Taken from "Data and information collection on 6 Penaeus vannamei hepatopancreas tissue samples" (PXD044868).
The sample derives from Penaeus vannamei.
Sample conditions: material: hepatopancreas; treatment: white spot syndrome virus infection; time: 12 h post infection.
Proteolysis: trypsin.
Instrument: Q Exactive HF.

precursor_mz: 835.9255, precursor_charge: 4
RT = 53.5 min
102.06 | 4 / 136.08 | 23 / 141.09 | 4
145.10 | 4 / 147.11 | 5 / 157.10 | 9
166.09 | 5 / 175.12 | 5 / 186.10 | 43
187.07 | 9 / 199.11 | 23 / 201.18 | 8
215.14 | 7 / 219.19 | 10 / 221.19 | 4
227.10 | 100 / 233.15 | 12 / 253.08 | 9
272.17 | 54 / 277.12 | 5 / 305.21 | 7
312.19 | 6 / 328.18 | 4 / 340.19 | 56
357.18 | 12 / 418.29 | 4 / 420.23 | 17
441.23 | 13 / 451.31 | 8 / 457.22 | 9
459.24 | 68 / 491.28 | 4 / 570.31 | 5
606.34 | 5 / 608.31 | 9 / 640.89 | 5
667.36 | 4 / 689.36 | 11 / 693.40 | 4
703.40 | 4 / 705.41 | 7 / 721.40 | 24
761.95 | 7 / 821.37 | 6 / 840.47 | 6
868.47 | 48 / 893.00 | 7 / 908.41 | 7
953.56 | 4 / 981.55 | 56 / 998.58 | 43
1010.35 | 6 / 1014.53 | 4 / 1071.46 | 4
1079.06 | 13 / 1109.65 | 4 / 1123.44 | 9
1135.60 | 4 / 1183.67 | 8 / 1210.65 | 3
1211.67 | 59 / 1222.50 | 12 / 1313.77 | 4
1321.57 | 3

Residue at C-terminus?
It is arginine (R).

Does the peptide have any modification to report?
Yes, the peptide bears an iTRAQ 8-plex tag on the N-terminus, an iTRAQ 8-plex tag on K6 and deamidation on N10.

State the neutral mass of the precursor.
It is 3339.673 Da, since (m/z − 1.00728) × 4 gives that value.

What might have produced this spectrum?
1. [iTRAQ8plex]-ATEELK[iTRAQ8plex]ELFN[Deamidated]GGEEIYSGYVDDPR - 0.95

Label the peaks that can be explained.
y2 272.17
Y immonium 136.08
b14²⁺ 1079.06
y8 908.41
b8²⁺ 761.95
b7²⁺ 705.41
b10²⁺ 893.00
b6²⁺ 640.89
b3 606.34
y9 1071.46
E immonium 102.06
b15²⁺ 1135.60
b13²⁺ 1014.53

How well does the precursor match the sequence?
The calculated m/z equals 835.9225; accordingly, the error equals +3.6 ppm.

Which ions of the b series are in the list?
b3, b6, b7, b8, b10, b13, b14 and b15.